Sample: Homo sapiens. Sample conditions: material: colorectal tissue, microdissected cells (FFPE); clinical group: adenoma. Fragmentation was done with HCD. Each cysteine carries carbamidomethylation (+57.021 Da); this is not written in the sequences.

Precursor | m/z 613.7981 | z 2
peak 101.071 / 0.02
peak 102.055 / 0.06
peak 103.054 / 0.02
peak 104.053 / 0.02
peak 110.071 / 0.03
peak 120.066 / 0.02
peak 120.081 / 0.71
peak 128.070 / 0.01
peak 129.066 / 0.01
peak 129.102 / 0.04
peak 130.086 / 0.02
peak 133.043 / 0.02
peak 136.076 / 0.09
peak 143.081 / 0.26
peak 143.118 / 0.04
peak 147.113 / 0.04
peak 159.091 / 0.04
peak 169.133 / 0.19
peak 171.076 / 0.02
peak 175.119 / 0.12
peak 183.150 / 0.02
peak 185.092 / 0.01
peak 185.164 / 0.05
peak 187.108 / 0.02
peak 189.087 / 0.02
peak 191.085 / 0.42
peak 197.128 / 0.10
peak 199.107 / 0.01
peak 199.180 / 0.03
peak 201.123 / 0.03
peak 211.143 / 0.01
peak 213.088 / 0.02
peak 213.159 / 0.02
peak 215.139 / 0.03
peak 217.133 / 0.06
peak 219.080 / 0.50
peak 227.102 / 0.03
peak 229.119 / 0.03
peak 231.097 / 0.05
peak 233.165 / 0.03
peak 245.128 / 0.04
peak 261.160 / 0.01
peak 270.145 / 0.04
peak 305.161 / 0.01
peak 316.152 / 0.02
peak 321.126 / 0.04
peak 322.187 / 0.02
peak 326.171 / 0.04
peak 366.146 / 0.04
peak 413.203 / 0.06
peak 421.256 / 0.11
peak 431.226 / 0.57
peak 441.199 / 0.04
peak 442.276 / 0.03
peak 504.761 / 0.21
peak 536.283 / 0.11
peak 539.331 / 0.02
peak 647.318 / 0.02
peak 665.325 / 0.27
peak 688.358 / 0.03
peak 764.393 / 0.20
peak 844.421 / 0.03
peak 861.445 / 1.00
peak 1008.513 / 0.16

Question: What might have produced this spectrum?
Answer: SMFPVEDVFR (prob. 99%)

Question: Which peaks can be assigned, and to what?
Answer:
175.119 y1
322.187 y2
421.256 y3
536.283 y4
665.325 y5
764.393 y6
861.445 y7
431.226 y7^2
1008.513 y8
504.761 y8^2
219.080 b2
366.146 b3
305.161 y2-17
647.318 y5-18
844.421 y7-17
191.085 a2
169.133 PV-28 internal
197.128 PV internal
201.123 VE-28 internal
217.133 FP-28 internal
229.119 VE internal
245.128 FP internal
326.171 PVE internal
441.199 PVED internal
102.055 E immonium
104.053 M immonium
120.081 F immonium

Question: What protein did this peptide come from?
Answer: Zinc finger protein 638 (ZNF638, Q14966), residues 261 to 270.

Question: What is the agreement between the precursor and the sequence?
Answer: Calculated m/z 613.7973 implies an error of +1.2 ppm.

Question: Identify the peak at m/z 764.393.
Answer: m/z 764.393 is assigned as y6, that is, the last 6 residues (VEDVFR), charge 1+.

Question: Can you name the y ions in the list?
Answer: y1, y2, y3, y4, y5, y6, y7 and y8.